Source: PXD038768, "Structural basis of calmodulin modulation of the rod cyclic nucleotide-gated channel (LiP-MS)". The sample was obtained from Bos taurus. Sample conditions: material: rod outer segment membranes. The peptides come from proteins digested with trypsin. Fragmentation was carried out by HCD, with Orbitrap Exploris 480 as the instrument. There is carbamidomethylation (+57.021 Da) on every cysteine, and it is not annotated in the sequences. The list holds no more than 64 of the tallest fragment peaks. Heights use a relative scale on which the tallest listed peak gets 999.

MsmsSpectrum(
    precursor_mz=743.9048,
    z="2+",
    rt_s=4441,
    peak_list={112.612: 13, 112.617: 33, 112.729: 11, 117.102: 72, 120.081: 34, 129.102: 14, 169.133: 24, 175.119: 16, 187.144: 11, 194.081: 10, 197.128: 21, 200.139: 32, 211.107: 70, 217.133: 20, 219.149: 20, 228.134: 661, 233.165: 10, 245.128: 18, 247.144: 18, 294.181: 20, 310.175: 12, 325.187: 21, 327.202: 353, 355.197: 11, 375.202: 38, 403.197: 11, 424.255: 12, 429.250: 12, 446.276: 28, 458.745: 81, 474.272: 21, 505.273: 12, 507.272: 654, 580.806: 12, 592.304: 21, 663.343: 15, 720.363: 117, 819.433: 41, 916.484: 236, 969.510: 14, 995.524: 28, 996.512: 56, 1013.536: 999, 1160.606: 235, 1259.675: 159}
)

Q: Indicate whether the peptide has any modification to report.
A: Nope.

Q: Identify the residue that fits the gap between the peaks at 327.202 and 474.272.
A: A difference of 147.070 is observed; it matches phenylalanine (F), residue mass 147.068.

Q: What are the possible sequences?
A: VQVFPPVGASGATTR (confident)

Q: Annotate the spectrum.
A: 120.081 imm(F); 169.133 internal PV-CO; 175.119 y1; 197.128 internal PV; 200.139 a2; 211.107 b2-NH3; 217.133 internal FP-CO; 219.149 internal VF-CO; 228.134 b2; 245.128 internal FP; 247.144 internal VF; 294.181 internal PPV; 310.175 b3-NH3; 325.187 internal PVGA; 327.202 b3; 375.202 internal QVF; 446.276 a4; 458.745 y10++; 474.272 b4; 505.273 y5; 507.272 y11++; 580.806 y12++; 592.304 y6; 663.343 y7; 720.363 y8; 819.433 y9; 916.484 y10; 995.524 y11-H2O; 996.512 y11-NH3; 1013.536 y11; 1160.606 y12; 1259.675 y13

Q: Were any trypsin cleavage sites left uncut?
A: Count: 0.

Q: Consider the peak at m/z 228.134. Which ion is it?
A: Ion b2 is the peak at m/z 228.134: the first 2 residues (VQ), charge 1+.